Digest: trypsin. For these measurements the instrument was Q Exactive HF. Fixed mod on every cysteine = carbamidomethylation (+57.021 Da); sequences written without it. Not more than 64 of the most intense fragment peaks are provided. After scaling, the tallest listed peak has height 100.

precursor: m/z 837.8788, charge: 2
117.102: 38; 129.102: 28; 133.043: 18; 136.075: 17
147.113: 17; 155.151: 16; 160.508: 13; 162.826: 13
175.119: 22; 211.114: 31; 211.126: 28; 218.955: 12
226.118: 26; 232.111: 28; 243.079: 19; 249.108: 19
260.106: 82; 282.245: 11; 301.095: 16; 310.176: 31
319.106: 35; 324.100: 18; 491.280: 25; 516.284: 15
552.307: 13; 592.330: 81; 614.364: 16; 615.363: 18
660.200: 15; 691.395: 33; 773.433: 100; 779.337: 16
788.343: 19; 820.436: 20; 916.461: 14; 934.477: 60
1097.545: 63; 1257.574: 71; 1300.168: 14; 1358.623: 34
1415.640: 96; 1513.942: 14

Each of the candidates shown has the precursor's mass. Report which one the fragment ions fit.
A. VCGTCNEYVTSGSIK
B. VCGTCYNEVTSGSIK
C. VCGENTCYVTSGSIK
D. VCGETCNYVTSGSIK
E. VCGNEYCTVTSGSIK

Pick B, VCGTCYNEVTSGSIK.

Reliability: 99%
Fragment ions: y_1-18 (129.102); Imm-C(cam) (133.043); Imm-Y (136.075); y_1 (147.113); a_2 (232.111); b_2 (260.106); int CGT-18 (301.095); int CGT (319.106); int CY (324.100); y_5 (491.280); y_6 (592.330); y_7 (691.395); y_14-18^2 (779.337); y_14^2 (788.343); y_8 (820.436); y_9-18 (916.461); y_9 (934.477); y_10 (1097.545); y_11 (1257.574); y_12 (1358.623); y_13 (1415.640)